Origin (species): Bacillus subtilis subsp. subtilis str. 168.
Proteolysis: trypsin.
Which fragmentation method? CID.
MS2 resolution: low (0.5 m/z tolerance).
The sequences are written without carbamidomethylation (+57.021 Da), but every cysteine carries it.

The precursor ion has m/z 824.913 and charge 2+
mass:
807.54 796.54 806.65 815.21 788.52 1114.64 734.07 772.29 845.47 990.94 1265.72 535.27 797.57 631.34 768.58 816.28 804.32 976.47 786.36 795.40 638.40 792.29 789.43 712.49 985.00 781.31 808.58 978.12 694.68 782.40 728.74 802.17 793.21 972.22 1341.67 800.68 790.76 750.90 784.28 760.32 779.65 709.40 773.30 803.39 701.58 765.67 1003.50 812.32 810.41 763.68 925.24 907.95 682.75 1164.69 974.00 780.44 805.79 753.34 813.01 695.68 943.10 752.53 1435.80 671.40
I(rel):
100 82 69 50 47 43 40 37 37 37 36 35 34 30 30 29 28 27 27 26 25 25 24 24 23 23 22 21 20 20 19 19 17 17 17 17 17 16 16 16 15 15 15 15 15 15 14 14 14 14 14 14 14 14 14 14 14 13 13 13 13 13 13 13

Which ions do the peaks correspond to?
535.27 y5
788.52 y8
845.47 y9
976.47 y10
1164.69 y12
1265.72 y13
1435.80 y15
804.32 b8
1114.64 b12
1341.67 b14
786.36 b8-18
789.43 y8 M+1

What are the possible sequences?
NVAVTSTMGPGVKVDSS
How sure: confident

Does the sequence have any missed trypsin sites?
Yes; the enzyme missed 1, after K13.

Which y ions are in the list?
y5, y8, y9, y10, y12, y13 and y15.